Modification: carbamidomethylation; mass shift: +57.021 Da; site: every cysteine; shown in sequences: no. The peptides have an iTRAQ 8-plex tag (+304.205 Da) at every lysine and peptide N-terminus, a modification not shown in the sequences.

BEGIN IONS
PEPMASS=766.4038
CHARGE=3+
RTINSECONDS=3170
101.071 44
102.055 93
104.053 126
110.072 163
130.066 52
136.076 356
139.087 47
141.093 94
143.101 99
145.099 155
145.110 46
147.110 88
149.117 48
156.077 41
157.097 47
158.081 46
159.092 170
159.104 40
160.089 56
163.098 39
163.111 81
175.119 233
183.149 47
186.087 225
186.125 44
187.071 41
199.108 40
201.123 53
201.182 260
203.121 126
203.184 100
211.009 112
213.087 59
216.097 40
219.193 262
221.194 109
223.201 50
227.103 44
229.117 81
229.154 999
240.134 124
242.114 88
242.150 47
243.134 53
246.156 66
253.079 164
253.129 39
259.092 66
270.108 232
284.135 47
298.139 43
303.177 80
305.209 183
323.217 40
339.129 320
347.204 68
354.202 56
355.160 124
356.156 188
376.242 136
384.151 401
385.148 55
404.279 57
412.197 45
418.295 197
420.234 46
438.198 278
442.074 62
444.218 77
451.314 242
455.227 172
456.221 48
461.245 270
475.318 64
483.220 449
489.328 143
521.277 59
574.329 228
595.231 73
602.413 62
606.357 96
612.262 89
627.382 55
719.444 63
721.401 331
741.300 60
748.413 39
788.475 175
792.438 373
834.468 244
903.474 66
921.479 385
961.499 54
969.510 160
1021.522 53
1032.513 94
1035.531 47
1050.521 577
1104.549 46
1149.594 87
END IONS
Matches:
  LGMLDPDEKDSAGMPL (70%)
  another sequence or form (30%)
Neutral mass: 2296.190 Da
Assignments: 102.055 = imm(E), 104.053 = imm(M), 229.154 = y2, 418.295 = b1, 475.318 = b2, 606.357 = b3, 719.444 = b4, 834.468 = b5, 969.510 = b13(2+)

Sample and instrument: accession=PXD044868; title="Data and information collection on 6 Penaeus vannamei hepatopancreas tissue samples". Organism(s): Penaeus vannamei. Experimental condition: material: hepatopancreas; treatment: white spot syndrome virus infection; time: 12 h post infection. Digestion of the proteins employed trypsin. Mass spectrometer: Q Exactive HF.